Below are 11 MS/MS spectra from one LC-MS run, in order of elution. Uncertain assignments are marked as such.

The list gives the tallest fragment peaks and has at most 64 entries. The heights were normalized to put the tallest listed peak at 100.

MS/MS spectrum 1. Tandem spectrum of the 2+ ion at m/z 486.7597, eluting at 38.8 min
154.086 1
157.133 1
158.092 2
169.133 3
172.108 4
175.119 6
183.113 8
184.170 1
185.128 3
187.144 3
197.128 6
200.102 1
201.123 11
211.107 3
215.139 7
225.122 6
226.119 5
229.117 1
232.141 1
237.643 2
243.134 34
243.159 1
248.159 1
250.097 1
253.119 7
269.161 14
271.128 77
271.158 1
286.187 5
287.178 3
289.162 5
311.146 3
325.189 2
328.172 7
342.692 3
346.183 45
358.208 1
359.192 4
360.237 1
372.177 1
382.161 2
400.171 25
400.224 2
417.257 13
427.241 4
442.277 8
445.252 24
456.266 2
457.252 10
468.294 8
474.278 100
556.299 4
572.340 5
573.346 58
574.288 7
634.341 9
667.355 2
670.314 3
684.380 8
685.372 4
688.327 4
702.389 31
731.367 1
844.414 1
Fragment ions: int(EV-CO) = 201.123, int(EV-H2O) = 211.107, int(EV) = 229.117, y5++ = 237.643, a2 = 243.134, b2-H2O = 253.119, b2 = 271.128, y2-NH3 = 286.187, y6++ = 287.178, int(GGGR) = 328.172, y7-H2O++ = 342.692, y3 = 360.237, a3 = 372.177, b3-H2O = 382.161, b3 = 400.171, y4 = 417.257, y5-NH3 = 457.252, y5 = 474.278, y6 = 573.346, y7-H2O = 684.380, y7 = 702.389
Call: (+27.99)-EIEVGGGRK - more likely than not, 80%
Observed mass: 971.505 Da

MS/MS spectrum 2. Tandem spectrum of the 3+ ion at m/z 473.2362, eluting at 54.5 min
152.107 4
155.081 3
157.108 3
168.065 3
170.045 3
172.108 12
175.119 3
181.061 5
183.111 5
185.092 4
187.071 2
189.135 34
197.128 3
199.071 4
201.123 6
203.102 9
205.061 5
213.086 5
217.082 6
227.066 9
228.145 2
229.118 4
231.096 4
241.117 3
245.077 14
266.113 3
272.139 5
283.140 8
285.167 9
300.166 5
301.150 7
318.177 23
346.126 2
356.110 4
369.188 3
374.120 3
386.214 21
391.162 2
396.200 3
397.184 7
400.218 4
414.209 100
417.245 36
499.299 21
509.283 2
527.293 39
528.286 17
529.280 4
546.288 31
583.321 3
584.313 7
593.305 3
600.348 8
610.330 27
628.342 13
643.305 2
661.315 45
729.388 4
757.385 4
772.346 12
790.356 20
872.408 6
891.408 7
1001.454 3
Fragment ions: y1-NH3 = 172.108, int(GE) = 187.071, y1 = 189.135, int(EV-CO) = 201.123, int(TE-CO) = 203.102, int(TE-H2O) = 213.086, int(ED-CO) = 217.082, int(ED-H2O) = 227.066, b2 = 228.145, int(EV) = 229.118, int(TE) = 231.096, int(ED) = 245.077, b3 = 285.167, y2-H2O = 300.166, y2-NH3 = 301.150, y2 = 318.177, int(TED) = 346.126, int(EDE-H2O) = 356.110, int(EDE) = 374.120, a4 = 386.214, b4-H2O = 396.200, b4-NH3 = 397.184, y3-NH3 = 400.218, b4 = 414.209, y3 = 417.245, a5 = 499.299, b5-H2O = 509.283, b5 = 527.293, y4 = 546.288, a6 = 600.348, b6-H2O = 610.330, b6 = 628.342, y5-H2O = 643.305, y5 = 661.315, a7 = 729.388, b7 = 757.385, y6-H2O = 772.346, y6 = 790.356, b8 = 872.408, y7 = 891.408, b9 = 1001.454
Call: RAGELTEDEVER(+14.02) - highly likely, 85% / RAGELTEDEVE(+14.02)R - less likely, 5%
Observed mass: 1416.687 Da

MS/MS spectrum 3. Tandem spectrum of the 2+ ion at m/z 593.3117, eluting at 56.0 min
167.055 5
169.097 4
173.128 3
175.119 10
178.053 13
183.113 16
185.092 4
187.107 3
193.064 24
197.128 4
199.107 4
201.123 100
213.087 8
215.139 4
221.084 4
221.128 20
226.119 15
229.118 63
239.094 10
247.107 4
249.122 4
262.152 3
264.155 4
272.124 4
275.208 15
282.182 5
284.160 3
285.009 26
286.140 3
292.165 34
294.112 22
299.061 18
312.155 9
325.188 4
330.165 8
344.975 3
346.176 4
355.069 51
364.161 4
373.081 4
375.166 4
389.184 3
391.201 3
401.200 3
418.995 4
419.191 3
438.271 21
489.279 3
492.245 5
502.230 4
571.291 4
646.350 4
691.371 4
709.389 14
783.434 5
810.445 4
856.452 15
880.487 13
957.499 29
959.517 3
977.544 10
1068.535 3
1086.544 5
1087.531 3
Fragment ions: a2 = 201.123, b2 = 229.118, int(S(+27.99)GV) = 272.124, y2 = 275.208, b3-H2O = 312.155, b3 = 330.165, int(FS(+27.99)GV) = 419.191, y3 = 438.271, y6-H2O = 691.371, y6 = 709.389, y7 = 856.452, y8 = 957.499, y9-H2O = 1068.535, y9 = 1086.544
Call: VETFS(+27.99)GVYKK - highly likely, 85%
Species: Mus musculus
Observed mass: 1184.609 Da

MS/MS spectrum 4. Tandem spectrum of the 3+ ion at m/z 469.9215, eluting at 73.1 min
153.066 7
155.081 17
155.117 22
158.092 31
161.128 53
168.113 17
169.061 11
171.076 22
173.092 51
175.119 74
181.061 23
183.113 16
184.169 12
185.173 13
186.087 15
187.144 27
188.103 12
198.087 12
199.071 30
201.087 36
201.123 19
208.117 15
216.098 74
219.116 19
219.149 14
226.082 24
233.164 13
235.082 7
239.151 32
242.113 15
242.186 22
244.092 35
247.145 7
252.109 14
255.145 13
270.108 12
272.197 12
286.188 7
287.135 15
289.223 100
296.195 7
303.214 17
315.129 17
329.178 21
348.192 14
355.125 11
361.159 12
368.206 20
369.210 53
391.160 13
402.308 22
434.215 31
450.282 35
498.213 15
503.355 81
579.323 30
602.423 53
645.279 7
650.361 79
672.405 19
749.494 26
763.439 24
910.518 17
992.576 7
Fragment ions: y1 = 161.128, a2 = 188.103, b2-H2O = 198.087, b2-NH3 = 199.071, b2 = 216.098, b3-NH3 = 270.108, y2-NH3 = 272.197, b3 = 287.135, y2 = 289.223, int(NAE) = 315.129, int(FVT) = 348.192, int(NEF) = 391.160, y3 = 402.308, y4 = 503.355, y5 = 602.423, y6 = 749.494, y8 = 992.576
Call: TNAENEFVTIKK(+14.02) - about even, 50% / TNAENEFVTIK(+14.02)K - about even, 40%
Observed mass: 1406.743 Da

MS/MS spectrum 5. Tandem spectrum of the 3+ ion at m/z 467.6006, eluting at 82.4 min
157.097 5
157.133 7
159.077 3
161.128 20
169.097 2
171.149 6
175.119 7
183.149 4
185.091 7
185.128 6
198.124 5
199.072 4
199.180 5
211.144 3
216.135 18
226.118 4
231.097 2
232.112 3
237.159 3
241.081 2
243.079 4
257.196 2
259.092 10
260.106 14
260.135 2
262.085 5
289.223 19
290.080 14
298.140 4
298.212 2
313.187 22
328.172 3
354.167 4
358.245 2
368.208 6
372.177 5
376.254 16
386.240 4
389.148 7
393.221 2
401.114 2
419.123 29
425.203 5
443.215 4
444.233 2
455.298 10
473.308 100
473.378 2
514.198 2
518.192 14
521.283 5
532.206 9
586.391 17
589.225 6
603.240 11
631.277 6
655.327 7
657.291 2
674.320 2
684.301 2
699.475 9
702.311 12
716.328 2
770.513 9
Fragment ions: int(PS-CO) = 157.097, int(IA-CO) = 157.133, int(IP-CO) = 183.149, int(PS) = 185.091, int(IA) = 185.128, int(IP) = 211.144, int(EE-CO) = 231.097, a2 = 232.112, y4++ = 237.159, int(EE-H2O) = 241.081, int(EE) = 259.092, b2 = 260.106, int(C(+57.02)E-CO) = 262.085, y2 = 289.223, int(C(+57.02)E) = 290.080, int(IAI) = 298.212, int(EEI-H2O) = 354.167, y3-H2O = 358.245, int(EEI) = 372.177, y3 = 376.254, b3 = 389.148, int(C(+57.02)EE-H2O) = 401.114, int(C(+57.02)EE) = 419.123, int(EEIA) = 443.215, y4-H2O = 455.298, y4 = 473.308, b4 = 518.192, int(C(+57.02)EEI) = 532.206, y5 = 586.391, b5 = 631.277, a6 = 674.320, b6-H2O = 684.301, y6 = 699.475, b6 = 702.311, y7 = 770.513
Call: VC(+57.02)EEIAIIPSK(+14.02)K - about even, 55% / VC(+57.02)EEIAIIPSKK(+14.02) - less likely, 30%
Species: Mus musculus
Observed mass: 1399.780 Da

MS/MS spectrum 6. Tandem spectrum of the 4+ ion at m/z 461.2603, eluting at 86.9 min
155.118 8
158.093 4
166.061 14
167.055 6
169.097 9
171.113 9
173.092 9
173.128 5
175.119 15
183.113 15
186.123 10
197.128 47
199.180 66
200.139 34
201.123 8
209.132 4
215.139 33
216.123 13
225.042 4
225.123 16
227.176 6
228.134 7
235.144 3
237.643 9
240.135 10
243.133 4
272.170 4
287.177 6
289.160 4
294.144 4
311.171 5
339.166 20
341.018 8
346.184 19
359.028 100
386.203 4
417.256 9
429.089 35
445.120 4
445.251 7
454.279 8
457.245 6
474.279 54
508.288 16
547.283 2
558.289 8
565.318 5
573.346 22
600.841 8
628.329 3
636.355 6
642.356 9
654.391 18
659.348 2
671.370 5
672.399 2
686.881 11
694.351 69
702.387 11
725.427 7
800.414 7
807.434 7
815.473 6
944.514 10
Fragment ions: y4++ = 209.132, a2 = 215.139, b2-H2O = 225.123, y5++ = 237.643, b2 = 243.133, y6++ = 287.177, b3-H2O = 339.166, int(AK(+57.02)E) = 386.203, y4 = 417.256, y5 = 474.279, y10++ = 565.318, y6 = 573.346, y11++ = 600.841, y12++ = 636.355, y13++ = 686.881, y7 = 702.387, y8 = 815.473, y9 = 944.514
Call: ELNITAAK(+57.02)EIEVGGGRK - highly likely, 85%
Species: Mus musculus
Observed mass: 1841.012 Da

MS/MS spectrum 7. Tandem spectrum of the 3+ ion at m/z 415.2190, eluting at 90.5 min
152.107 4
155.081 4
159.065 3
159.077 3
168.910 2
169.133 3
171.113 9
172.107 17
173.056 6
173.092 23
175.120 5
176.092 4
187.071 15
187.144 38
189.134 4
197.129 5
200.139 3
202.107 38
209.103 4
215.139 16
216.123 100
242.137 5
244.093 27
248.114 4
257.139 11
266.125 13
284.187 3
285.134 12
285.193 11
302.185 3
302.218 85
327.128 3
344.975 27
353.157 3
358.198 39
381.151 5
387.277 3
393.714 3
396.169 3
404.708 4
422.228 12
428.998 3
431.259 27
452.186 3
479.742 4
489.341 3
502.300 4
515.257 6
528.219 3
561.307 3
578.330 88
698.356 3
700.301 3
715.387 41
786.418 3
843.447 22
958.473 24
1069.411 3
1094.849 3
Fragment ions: int(TA-H2O) = 155.081, int(AD-CO) = 159.077, y1-NH3 = 172.107, int(DG) = 173.056, int(TA) = 173.092, int(AD) = 187.071, a2 = 187.144, y1 = 189.134, b2-H2O = 197.129, int(AH) = 209.103, b2 = 215.139, int(ADG) = 244.093, int(HF-CO) = 257.139, int(GAH) = 266.125, int(HF) = 285.134, y2-NH3 = 285.193, y2 = 302.218, y5++ = 358.198, int(DGAH) = 381.151, y6++ = 393.714, y7++ = 422.228, y3 = 431.259, y8++ = 479.742, y9++ = 515.257, y4-NH3 = 561.307, y4 = 578.330, y5-NH3 = 698.356, y5 = 715.387, y6 = 786.418, y7 = 843.447, y8 = 958.473
Call: ITADGAHFELR(+14.02) - highly likely, 90%
Species: Mus musculus
Observed mass: 1242.635 Da

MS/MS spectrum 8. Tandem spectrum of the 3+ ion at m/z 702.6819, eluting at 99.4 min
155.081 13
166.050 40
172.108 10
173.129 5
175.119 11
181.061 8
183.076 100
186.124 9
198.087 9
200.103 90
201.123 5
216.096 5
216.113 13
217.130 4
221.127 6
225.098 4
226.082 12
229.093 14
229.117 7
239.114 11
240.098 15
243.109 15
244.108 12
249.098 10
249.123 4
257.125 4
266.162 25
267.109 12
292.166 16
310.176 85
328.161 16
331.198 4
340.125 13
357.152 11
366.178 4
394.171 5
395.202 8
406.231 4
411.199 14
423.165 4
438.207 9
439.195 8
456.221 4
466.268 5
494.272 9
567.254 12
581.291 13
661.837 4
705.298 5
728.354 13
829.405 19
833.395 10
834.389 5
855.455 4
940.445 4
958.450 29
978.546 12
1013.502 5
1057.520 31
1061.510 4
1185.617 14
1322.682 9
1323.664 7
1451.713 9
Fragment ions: a2 = 172.108, b2-NH3 = 183.076, b2 = 200.103, int(VE-CO) = 201.123, int(TF-CO) = 221.127, int(NN) = 229.093, int(VE) = 229.117, int(EH-CO) = 239.114, int(QN) = 243.109, int(EH-H2O) = 249.098, int(TF) = 249.123, int(QQ) = 257.125, int(HK) = 266.162, int(EH) = 267.109, y2-H2O = 292.166, y2 = 310.176, b3 = 328.161, int(QNN) = 357.152, int(VEH) = 366.178, int(EHK) = 395.202, int(QNNV) = 456.221, y4 = 466.268, int(VEHK) = 494.272, y5 = 581.291, y11++ = 661.837, y6 = 728.354, y7 = 829.405, y8-H2O = 940.445, y8 = 958.450, y9 = 1057.520, y10 = 1185.617, y11 = 1322.682, y12 = 1451.713
Call: AQQNNVEHKVETFS(+27.99)GVYK - highly likely, 90%
Species: Mus musculus
Observed mass: 2105.024 Da

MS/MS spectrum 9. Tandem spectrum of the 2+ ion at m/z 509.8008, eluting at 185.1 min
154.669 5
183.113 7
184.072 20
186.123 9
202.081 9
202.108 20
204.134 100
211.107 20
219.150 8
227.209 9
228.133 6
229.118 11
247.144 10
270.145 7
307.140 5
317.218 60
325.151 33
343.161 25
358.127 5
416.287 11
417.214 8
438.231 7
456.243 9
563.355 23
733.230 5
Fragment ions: int(SN-H2O) = 184.072, y2-H2O = 186.123, int(SN) = 202.081, y2 = 204.134, b2-H2O = 211.107, int(FV-CO) = 219.150, int(NI) = 228.133, b2 = 229.118, int(FV) = 247.144, y3 = 317.218, b3-H2O = 325.151, b3 = 343.161, y4 = 416.287, b4-H2O = 438.231, b4 = 456.243, y5 = 563.355
Call: (+27.99)-LSNIFVIGK - highly likely, 90%
Observed mass: 1017.587 Da

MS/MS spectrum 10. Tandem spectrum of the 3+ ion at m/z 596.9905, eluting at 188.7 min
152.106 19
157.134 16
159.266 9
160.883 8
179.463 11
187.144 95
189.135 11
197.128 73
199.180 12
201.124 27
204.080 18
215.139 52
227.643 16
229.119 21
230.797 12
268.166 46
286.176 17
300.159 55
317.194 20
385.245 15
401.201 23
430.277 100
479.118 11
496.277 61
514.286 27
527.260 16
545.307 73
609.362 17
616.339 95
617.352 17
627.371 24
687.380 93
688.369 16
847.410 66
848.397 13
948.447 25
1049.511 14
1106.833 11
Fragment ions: a2 = 187.144, y1 = 189.135, b2-H2O = 197.128, int(ID-CO) = 201.124, b2 = 215.139, int(ID) = 229.119, b3-H2O = 268.166, b3 = 286.176, y5-NH3++ = 300.159, y2 = 317.194, int(TAID) = 401.201, y3 = 430.277, b5-H2O = 496.277, b5 = 514.286, y4 = 545.307, b6-H2O = 609.362, y5 = 616.339, b6 = 627.371, y6 = 687.380, y7 = 847.410, y8 = 948.447, y9 = 1049.511
Call: LTAIDILTTC(+57.02)AADIQR(+14.02) - highly likely, 90%
Species: Mus musculus
Observed mass: 1787.950 Da

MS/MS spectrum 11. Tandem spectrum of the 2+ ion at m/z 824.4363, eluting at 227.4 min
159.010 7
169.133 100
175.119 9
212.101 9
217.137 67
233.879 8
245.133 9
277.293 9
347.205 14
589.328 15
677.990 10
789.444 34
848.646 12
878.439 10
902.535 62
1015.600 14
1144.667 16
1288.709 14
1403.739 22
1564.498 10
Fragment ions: a2 = 217.137, b2 = 245.133, y3 = 347.205, y5 = 589.328, y7 = 789.444, y8 = 902.535, y9 = 1015.600, y10 = 1144.667, y12 = 1288.709, y13 = 1403.739
Call: LMDGSEILSLLESAR(+14.02) - about even, 40% / LMDGSEILSLLE(+14.02)SAR - less likely, 35%
Observed mass: 1646.858 Da

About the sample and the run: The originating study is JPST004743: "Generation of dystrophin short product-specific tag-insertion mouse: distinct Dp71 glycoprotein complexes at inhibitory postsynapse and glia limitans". Origin (species): Mus musculus. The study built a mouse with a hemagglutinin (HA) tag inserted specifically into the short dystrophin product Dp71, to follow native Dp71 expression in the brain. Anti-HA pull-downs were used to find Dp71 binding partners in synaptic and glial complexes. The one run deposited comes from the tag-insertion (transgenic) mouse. Cleaved with trypsin. Mass spectrometer Q Exactive, fragmentation HCD.